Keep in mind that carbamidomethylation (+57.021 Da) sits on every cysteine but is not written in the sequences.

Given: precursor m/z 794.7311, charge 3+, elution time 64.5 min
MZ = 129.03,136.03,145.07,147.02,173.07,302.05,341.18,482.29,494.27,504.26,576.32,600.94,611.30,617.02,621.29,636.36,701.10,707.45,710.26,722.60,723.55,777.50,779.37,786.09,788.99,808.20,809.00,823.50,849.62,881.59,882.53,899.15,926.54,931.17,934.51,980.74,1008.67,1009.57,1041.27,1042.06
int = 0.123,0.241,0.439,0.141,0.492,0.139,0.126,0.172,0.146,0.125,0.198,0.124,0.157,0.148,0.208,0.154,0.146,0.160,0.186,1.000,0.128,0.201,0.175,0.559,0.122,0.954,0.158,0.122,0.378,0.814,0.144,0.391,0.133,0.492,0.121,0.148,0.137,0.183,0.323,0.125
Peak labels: y_4+ (482.29), y_5+ (611.30), y_6+ (710.26), y_7+ (823.50), y_11++ (617.02), y_13++ (722.60), y_14++ (779.37), y_15++ (808.20), y_16++ (881.59), y_17++ (931.17), y_19++ (1041.27), b_2+ (173.07), b_3+ (302.05), b_6+ (621.29), y_8-NH3+ (934.51), b_4-H2O+ (341.18), b_5-H2O+ (504.26), b_14-H2O++ (707.45), a_2+ (145.07), a_5+ (494.27), p-H2O+++ (788.99), imm. Y (136.03)
Possible identities:
* TAEGYVM[Oxidation]GNPNAPIKLVEYGSR: 0.99
Modifications: oxidation on M7
Intensity explained: 66%
Backbone bonds with an ion: 12 of 21
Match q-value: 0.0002
Observed mass: 2381.171 Da

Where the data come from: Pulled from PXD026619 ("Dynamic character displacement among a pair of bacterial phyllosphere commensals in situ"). Species listed for the study: Rhizobium sp. Leaf68 and Sphingomonas sp. Leaf257. The digestion used trypsin. Instrument: Orbitrap Fusion; fragmentation: HCD. The fragment scans are low resolution (about ±0.5 m/z).